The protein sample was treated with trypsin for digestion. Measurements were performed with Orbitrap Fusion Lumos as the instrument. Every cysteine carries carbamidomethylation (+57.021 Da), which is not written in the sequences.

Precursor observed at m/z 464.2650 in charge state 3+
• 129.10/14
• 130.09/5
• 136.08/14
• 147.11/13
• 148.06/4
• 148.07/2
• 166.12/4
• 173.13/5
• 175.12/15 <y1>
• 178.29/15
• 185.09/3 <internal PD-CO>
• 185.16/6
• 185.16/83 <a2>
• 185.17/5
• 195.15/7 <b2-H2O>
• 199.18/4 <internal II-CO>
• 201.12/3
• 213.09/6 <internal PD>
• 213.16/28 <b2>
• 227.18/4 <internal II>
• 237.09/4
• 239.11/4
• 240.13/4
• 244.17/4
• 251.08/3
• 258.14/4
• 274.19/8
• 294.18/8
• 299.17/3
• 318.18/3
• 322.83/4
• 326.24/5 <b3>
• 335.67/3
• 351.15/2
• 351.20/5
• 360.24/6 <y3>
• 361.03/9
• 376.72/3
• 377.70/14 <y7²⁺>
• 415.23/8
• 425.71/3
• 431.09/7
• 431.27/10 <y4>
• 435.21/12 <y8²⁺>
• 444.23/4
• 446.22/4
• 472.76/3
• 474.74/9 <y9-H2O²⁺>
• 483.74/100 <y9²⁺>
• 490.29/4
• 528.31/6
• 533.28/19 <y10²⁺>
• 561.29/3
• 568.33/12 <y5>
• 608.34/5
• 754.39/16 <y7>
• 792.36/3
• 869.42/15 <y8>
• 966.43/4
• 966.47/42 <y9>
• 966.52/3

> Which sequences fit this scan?
VIIVPDGEHAGKR, almost certain, 99%

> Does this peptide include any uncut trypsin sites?
Count: 1. Location: after K12.